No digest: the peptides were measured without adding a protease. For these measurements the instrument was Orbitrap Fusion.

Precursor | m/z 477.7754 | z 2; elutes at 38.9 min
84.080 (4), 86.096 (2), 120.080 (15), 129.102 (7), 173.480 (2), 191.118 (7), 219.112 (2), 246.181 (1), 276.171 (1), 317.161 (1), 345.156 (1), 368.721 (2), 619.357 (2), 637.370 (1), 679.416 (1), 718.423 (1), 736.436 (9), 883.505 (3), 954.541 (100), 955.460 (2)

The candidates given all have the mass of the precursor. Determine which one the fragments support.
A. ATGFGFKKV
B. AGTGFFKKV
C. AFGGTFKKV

Candidate C. Counting the matched b and y ions gives 2 for A, 2 for B and 6 for C.

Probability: 0.99
Peak assignments:
y2+ 246.181
y6+ 679.416
y7+ 736.436
y7++ 368.721
y8+ 883.505
b2+ 219.112
y7-H2O+ 718.423
a2+ 191.118
p+ 954.541
imm K-NH3 84.080
imm F 120.080